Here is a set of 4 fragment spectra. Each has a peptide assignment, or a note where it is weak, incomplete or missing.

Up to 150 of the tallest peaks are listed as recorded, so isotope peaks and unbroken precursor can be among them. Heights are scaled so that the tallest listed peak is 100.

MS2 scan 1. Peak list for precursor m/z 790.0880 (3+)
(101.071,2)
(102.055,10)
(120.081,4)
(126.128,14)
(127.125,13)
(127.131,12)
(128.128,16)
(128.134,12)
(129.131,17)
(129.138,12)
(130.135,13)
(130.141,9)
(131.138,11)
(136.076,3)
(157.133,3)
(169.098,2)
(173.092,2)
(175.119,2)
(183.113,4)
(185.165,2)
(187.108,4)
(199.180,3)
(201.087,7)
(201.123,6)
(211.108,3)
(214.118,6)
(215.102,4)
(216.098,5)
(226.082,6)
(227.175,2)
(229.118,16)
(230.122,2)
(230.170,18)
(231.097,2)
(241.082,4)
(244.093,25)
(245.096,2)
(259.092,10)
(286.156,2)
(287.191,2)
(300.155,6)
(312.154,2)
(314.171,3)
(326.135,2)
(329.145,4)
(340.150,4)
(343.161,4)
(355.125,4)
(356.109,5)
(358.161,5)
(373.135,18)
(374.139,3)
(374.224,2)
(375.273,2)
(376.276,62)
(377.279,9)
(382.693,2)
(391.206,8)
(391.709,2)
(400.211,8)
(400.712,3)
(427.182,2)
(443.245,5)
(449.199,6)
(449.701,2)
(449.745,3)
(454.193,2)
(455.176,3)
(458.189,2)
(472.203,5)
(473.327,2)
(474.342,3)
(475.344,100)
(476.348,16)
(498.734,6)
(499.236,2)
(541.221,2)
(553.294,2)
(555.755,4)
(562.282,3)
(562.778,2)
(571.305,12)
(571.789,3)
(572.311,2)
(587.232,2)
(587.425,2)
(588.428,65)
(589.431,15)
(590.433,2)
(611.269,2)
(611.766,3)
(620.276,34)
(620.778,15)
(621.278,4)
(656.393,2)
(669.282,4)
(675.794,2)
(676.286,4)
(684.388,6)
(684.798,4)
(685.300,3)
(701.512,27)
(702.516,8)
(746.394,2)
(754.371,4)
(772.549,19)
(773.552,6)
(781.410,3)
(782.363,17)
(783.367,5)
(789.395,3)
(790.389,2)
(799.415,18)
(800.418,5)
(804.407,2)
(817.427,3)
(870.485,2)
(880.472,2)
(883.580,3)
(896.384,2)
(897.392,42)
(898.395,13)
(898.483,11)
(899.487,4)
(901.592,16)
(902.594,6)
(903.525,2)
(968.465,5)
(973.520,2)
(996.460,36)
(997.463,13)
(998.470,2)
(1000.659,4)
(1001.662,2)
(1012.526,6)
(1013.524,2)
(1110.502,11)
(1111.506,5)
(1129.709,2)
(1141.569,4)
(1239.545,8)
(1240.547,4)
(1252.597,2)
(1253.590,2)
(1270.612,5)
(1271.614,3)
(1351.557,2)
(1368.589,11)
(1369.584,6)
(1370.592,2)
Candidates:
* [TMT6plex]-GSS[Phospho]QLDVNEEVEALIVK[TMT6plex] (0.90)
* [TMT6plex]-GS[Phospho]SQLDVNEEVEALIVK[TMT6plex] (0.10)
Too few site-determining ions to place the modification firmly.
Assigned peaks under the best match: 475.344 is y2 | 588.428 is y3 | 376.276 is y1 | 897.392 is b6 | 996.460 is b7 | 701.512 is y4 | 244.093 is int. NE | 772.549 is y5 | 230.170 is intact tag | 373.135 is int. NEE | 799.415 is b6-98 | 129.131 is tag reporter | 782.363 is b5 | 476.348 is y2 isotope | 901.592 is y6 | 229.118 is int. LD | 128.128 is tag reporter | 589.431 is y3 isotope | 126.128 is tag reporter | 997.463 is b7 isotope | 898.395 is b6 isotope | 130.135 is tag reporter | 127.125 is tag reporter | 571.305 is b4-98 | 129.138 is tag reporter | 127.131 is tag reporter | 128.134 is tag reporter | 898.483 is b7-98 | 131.138 is tag reporter | 1110.502 is b8 | 1368.589 is b10 | 102.055 is immonium E | 259.092 is int. EE | 130.141 is tag reporter | 377.279 is y1 isotope | 1239.545 is b9 | 702.516 is y4 isotope | 201.087 is int. EA | 214.118 is int. VN | 226.082 is int. NE-18 | 201.123 is int. LD-28 | 684.388 is b5-98 | 902.594 is y6 isotope | 300.155 is int. VEA | 1369.584 is b10 isotope | 773.552 is y5 isotope | 1012.526 is b8-98 | 443.245 is b3-98 | 472.203 is int. VNEE | 1270.612 is b10-98 | 216.098 is int. NE-28 | 783.367 is b5 isotope | 358.161 is int. EEV | 968.465 is a7 | 1111.506 is b8 isotope | 800.418 is b6-98 isotope | 899.487 is b7-98 isotope | 1000.659 is y7 | 355.125 is int. NEE-18 | 1240.547 is b9 isotope | 343.161 is int. VNE | 669.282 is b4 | 1141.569 is b9-98 | 340.150 is int. EEV-18 | 187.108 is int. DV-28 | 754.371 is a5 | 329.145 is int. DVN | 215.102 is int. DV | 241.082 is int. EE-18 | 1271.614 is b10-98 isotope | 314.171 is int. EAL | 374.139 is int. NEE isotope | 199.180 is int. LI-28 | 883.580 is y6-18 | 374.224 is b2 | 458.189 is int. DVNE | 541.221 is b3 | 287.191 is b1 | 1013.524 is b8-98 isotope | 1351.557 is b10-17 | 998.470 is b7 2nd isotope | 173.092 is int. EA-28 | 231.097 is int. EE-28 | 1370.592 is b10 2nd isotope | 572.311 is b4-98 isotope | 245.096 is int. NE isotope | 101.071 is immonium Q | 590.433 is y3 2nd isotope | 230.122 is int. LD isotope | 227.175 is int. LI | 1129.709 is y8 | 1001.662 is y7 isotope

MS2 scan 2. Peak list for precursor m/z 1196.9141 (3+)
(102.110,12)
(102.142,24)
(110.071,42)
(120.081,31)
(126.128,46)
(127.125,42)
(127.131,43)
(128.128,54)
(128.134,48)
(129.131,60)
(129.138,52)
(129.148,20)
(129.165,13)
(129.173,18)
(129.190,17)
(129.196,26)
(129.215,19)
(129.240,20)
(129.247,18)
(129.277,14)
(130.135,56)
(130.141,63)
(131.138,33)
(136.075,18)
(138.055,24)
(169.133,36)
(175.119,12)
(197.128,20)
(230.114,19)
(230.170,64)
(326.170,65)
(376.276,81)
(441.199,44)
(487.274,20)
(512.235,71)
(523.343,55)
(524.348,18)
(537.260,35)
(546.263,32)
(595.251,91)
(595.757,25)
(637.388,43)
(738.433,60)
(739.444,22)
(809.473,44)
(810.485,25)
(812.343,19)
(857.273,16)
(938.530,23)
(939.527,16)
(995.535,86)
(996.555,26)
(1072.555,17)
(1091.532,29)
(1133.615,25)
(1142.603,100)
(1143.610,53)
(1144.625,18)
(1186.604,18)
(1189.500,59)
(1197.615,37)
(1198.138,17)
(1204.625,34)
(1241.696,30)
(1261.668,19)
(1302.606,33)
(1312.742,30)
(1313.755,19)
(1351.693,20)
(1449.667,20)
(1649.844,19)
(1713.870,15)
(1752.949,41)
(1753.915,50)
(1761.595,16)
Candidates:
* [TMT6plex]-TSS[Phospho]TGSSSNALFSTQAPVEDAVFGEATNFK[TMT6plex] (0.30)
* [TMT6plex]-TS[Phospho]STGSSSNALFSTQAPVEDAVFGEATNFK[TMT6plex] (0.25)
* [TMT6plex]-T[Phospho]SSTGSSSNALFSTQAPVEDAVFGEATNFK[TMT6plex] (0.10)
* [TMT6plex]-TSST[Phospho]GSSSNALFSTQAPVEDAVFGEATNFK[TMT6plex] (0.10)
Too few site-determining ions to place the modification firmly.
Assigned peaks under the best match: 1142.603 is y8 | 995.535 is y7 | 376.276 is y1 | 512.235 is int. PVEDA | 326.170 is int. PVE | 230.170 is intact tag | 130.141 is tag reporter | 129.131 is tag reporter | 738.433 is y4 | 1189.500 is b10 | 130.135 is tag reporter | 523.343 is y2 | 128.128 is tag reporter | 1143.610 is y8 isotope | 129.138 is tag reporter | 128.134 is tag reporter | 126.128 is tag reporter | 441.199 is int. PVED | 809.473 is y5 | 127.131 is tag reporter | 637.388 is y3 | 127.125 is tag reporter | 169.133 is int. PV-28 | 1204.625 is b11-98 | 131.138 is tag reporter | 120.081 is immonium F | 1241.696 is y9 | 1091.532 is b10-98 | 938.530 is y6 | 1449.667 is b12 | 1351.693 is b12-98 | 197.128 is int. PV | 487.274 is b3-98 | 230.114 is int. TQ | 812.343 is b6-18 | 524.348 is y2 isotope | 939.527 is y6 isotope

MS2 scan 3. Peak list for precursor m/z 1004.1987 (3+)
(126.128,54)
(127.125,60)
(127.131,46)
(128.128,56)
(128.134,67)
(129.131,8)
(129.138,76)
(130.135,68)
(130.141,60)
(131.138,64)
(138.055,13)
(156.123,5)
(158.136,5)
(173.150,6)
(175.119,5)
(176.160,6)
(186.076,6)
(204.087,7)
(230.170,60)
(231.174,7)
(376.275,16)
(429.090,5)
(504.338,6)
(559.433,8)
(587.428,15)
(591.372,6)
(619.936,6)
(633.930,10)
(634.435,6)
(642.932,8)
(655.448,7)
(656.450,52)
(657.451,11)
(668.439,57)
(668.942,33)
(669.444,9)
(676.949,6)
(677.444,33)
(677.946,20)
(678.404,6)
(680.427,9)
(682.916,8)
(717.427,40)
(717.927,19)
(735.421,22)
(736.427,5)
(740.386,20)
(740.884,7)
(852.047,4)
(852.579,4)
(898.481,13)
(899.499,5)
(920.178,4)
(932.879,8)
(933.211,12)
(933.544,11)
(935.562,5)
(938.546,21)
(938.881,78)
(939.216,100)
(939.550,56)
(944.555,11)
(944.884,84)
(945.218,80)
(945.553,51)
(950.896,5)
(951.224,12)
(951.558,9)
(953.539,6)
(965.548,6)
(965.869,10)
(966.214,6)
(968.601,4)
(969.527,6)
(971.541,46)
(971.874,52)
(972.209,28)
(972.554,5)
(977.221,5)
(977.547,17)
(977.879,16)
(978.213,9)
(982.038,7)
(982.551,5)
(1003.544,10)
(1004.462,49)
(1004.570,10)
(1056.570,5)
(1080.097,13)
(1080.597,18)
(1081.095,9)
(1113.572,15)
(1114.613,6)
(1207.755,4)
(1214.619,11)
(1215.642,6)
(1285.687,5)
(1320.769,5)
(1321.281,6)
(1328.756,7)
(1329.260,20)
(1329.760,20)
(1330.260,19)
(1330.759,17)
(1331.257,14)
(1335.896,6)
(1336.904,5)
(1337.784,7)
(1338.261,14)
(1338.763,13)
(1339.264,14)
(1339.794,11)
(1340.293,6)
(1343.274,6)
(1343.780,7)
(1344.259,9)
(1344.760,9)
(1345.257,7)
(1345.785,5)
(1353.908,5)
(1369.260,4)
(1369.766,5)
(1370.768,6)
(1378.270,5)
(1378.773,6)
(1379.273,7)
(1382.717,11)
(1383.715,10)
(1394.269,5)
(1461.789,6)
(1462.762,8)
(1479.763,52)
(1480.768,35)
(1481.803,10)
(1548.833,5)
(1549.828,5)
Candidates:
* [TMT6plex]-K[TMT6plex]S[Phospho]PVGK[TMT6plex]S[Phospho]PPATGSAYGSSQK[TMT6plex] (0.99)
Assigned peaks: 129.138 is tag reporter | 130.135 is tag reporter | 128.134 is tag reporter | 131.138 is tag reporter | 130.141 is tag reporter | 127.125 is tag reporter | 230.170 is intact tag | 128.128 is tag reporter | 126.128 is tag reporter | 656.450 is b2-98 | 971.874 is parent-98^3 isotope | 1479.763 is y13 | 971.541 is parent-98^3 | 127.131 is tag reporter | 717.427 is b7-98^2 | 1480.768 is y13 isotope | 972.209 is parent-98^3 2nd isotope | 735.421 is y5 | 740.386 is y13^2 | 717.927 is b7-98^2 isotope | 1080.597 is y18-98^2 isotope | 376.275 is y1 | 587.428 is b1 | 1113.572 is y9 | 1080.097 is y18-98^2 | 898.481 is y6 | 1382.717 is y12 | 657.451 is b2-98 isotope | 1214.619 is y10 | 1383.715 is y12 isotope | 633.930 is b6-98^2 | 1081.095 is y18-98^2 2nd isotope | 129.131 is tag reporter | 559.433 is a1 | 682.916 is b6^2 | 740.884 is y13^2 isotope | 231.174 is intact tag isotope | 982.038 is y16-98^2 | 953.539 is y15-98^2 | 969.527 is y7 | 504.338 is y2 | 634.435 is b6-98^2 isotope | 678.404 is y4 | 591.372 is y3 | 736.427 is y5 isotope | 852.579 is b4-98

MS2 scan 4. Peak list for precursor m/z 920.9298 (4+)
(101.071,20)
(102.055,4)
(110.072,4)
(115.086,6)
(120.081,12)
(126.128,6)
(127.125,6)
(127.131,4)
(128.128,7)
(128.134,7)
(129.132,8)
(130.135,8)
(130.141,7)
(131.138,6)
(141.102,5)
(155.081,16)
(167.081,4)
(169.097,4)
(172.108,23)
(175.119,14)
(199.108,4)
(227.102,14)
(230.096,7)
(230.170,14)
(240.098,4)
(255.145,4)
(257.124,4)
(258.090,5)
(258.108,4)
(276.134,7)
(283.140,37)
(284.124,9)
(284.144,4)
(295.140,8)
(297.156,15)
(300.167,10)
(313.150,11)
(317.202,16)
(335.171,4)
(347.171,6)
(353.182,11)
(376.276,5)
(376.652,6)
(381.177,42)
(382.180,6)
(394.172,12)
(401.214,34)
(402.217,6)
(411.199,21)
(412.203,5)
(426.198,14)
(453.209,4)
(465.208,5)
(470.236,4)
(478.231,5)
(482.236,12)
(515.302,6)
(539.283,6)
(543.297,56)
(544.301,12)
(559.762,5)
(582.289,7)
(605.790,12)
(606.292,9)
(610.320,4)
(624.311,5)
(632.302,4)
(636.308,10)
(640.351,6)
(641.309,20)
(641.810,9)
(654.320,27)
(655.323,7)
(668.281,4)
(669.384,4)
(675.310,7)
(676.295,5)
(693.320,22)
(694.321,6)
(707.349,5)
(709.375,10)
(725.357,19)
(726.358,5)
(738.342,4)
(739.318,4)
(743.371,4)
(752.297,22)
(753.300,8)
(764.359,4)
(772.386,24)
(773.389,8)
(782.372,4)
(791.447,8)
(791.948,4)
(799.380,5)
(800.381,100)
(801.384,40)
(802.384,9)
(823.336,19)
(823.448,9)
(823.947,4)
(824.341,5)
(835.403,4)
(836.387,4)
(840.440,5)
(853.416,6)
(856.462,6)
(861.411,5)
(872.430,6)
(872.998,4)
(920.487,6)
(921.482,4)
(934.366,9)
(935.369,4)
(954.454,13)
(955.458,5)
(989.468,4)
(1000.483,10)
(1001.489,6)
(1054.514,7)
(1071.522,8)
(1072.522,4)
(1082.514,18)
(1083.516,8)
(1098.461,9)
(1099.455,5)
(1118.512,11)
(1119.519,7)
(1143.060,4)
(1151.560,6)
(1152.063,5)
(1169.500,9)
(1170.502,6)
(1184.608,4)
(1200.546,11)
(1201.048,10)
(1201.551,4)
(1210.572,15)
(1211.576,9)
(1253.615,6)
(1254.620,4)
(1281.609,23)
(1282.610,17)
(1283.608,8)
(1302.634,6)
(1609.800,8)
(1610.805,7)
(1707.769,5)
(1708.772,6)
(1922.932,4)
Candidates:
* [TMT6plex]-SPEPC[Carbamidomethyl]PGQQAPGPEPSQPAQELAFQAPSS[Phospho]PER (0.98)
Assigned peaks: 800.381 is b5 | 543.297 is b3 | 381.177 is int. PGPE | 801.384 is b5 isotope | 283.140 is int. PGQ | 401.214 is y3 | 654.320 is y6-98 | 772.386 is a5 | 1281.609 is b10 | 752.297 is y6 | 411.199 is int. PGQQ | 101.071 is immonium Q | 823.336 is y7 | 725.357 is y7-98 | 1082.514 is b8 | 1282.610 is b10 isotope | 155.081 is int. PG | 317.202 is b1 | 297.156 is int. QAP | 1210.572 is b9 | 175.119 is y1 | 227.102 is int. PE | 230.170 is intact tag | 426.198 is int. PAQE | 954.454 is b7 | 120.081 is immonium F | 544.301 is b3 isotope | 482.236 is int. PGQQA | 1200.546 is y22^2 | 313.150 is int. PSQ | 1201.048 is y22^2 isotope | 1000.483 is y9-98 | 802.384 is b5 2nd isotope | 1211.576 is b9 isotope | 934.366 is y8-17 | 284.124 is int. GPE | 1169.500 is y10 | 1098.461 is y9 | 753.300 is y6 isotope | 1609.800 is y15-98 | 295.140 is int. PSQ-18 | 773.389 is a5 isotope | 129.132 is tag reporter | 130.135 is tag reporter | 1083.516 is b8 isotope | 1283.608 is b10 2nd isotope | 1071.522 is y10-98 | 1610.805 is y15-98 isotope | 130.141 is tag reporter | 655.323 is y6-98 isotope | 230.096 is int. PC[Carbamidomethyl]-28 | 128.128 is tag reporter | 276.134 is int. FQ | 128.134 is tag reporter | 1054.514 is a8 | 127.125 is tag reporter | 1151.560 is y22-98^2 | 131.138 is tag reporter | 376.652 is y6^2 | 402.217 is y3 isotope | 539.283 is int. PAQEL | 853.416 is y8-98 | 1253.615 is a10 | 640.351 is b4 | 1001.489 is y9-98 isotope | 1708.772 is y15 isotope | 515.302 is a3 | 347.171 is int. AFQ | 382.180 is int. PGPE isotope | 1170.502 is y10 isotope | 126.128 is tag reporter | 824.341 is y7 isotope | 258.090 is int. PC[Carbamidomethyl] | 955.458 is b7 isotope | 1707.769 is y15 | 412.203 is int. PGQQ isotope | 1152.063 is y22-98^2 isotope | 726.358 is y7-98 isotope | 478.231 is int. PGPEP | 141.102 is int. AP-28 | 782.372 is b5-18 | 169.097 is int. AP | 127.131 is tag reporter | 610.320 is int. PAQELA | 102.055 is immonium E | 1184.608 is y11-98 | 668.281 is int. PC[Carbamidomethyl]PGQQ | 470.236 is y4-98 | 1201.551 is y22^2 2nd isotope | 935.369 is y8-17 isotope | 284.144 is int. PGQ isotope | 258.108 is int. QE | 257.124 is int. QQ | 1254.620 is a10 isotope | 240.098 is int. QE-18 | 1072.522 is y10-98 isotope | 199.108 is int. PE-28

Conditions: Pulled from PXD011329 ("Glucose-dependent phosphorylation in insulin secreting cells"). The specimen is from Rattus norvegicus. Cleavage enzyme: trypsin. The data come from LTQ Orbitrap Elite.